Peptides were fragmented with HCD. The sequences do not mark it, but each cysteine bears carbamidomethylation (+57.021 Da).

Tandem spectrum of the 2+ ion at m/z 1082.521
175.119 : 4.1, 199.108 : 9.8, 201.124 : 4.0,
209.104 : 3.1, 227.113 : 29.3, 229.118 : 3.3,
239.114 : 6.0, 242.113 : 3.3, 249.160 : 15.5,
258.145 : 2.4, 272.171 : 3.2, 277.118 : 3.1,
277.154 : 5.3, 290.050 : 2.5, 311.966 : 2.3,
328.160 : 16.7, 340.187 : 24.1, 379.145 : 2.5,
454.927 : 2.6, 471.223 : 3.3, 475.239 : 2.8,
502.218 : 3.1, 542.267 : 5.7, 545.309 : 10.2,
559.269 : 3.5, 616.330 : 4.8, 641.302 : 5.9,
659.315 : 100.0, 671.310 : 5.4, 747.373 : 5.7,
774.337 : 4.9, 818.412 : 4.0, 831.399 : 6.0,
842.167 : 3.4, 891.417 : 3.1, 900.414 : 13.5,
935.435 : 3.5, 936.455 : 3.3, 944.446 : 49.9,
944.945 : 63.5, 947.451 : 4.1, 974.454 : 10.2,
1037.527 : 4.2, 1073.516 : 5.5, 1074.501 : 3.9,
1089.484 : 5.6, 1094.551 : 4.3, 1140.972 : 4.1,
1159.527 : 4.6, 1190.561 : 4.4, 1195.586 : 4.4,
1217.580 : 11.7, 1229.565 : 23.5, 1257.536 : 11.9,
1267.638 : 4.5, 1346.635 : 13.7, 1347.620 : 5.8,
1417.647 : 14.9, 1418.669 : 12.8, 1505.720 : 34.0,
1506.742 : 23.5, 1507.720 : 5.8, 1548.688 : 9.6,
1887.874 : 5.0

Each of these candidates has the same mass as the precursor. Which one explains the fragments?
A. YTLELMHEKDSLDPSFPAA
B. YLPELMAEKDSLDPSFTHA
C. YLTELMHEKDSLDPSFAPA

B; YLPELMAEKDSLDPSFTHA.

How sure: very high, 99%
Fragment annotation:
y2+	227.113
y3+	328.160
y6+	659.315
y7+	774.337
y9+	974.454
y10+	1089.484
y11+	1217.580
y12+	1346.635
y13+	1417.647
y14+	1548.688
y15++	831.399
y17+	1887.874
y17++	944.446
b2+	277.154
b5+	616.330
b6+	747.373
b7+	818.412
b8+	947.451
b10+	1190.561
b13+	1505.720
y2-H2O+	209.104
y6-H2O+	641.302
y17-H2O++	935.435
a2+	249.160
precursor-H2O++	1073.516
int(SL)	201.124
int(LD)	229.118
int(TH)	239.114
int(EK)	258.145
int(LPE)	340.187
int(PELM)	471.223
int(PELMA)	542.267
int(PELMAE)	671.310
y17++ iso1	944.945